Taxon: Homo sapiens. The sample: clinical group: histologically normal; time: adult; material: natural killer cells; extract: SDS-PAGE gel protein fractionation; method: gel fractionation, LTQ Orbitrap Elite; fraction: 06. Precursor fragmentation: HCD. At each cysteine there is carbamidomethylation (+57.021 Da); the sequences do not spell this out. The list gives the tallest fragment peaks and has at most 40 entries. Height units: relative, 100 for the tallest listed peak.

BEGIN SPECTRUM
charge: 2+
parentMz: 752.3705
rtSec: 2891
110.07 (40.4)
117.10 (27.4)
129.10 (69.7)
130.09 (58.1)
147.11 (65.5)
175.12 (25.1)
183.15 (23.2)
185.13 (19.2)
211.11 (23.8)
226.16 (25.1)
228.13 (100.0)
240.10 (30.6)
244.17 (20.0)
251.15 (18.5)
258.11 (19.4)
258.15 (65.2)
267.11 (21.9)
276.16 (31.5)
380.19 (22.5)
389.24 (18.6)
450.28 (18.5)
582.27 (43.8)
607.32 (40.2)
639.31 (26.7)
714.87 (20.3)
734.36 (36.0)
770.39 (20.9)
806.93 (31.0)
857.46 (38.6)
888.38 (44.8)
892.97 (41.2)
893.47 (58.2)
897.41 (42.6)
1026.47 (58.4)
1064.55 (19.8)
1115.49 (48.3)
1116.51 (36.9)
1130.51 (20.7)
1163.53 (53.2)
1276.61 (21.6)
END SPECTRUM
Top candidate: VQLHEYSEELEK
Estimated confidence: secure
Formula: C66H102N16O24; Theoretical neutral mass: 1502.7253 Da; Error: +0.8 ppm; Intensity explained: 62%; Protein match: Structural maintenance of chromosomes protein 1A (SMC1A, Q14683); Species: Homo sapiens; Precursor neutral mass: 1502.726 Da; Residues whose order the peaks leave open: V1-Q2, S7-E9
Interpreted peaks: immonium H at 110.07; y1-H2O at 129.10; y1-NH3 at 130.09; y1 at 147.11; b2-NH3 at 211.11; b2 at 228.13; int LH at 251.15; y2-H2O at 258.15; int HE at 267.11; y2 at 276.16; int LHE at 380.19; y3 at 389.24; y9²⁺ at 582.27; b5 at 607.32; y6 at 734.36; b6 at 770.39; y7 at 897.41; y8 at 1026.47; b9 at 1115.49; y9 at 1163.53; y10 at 1276.61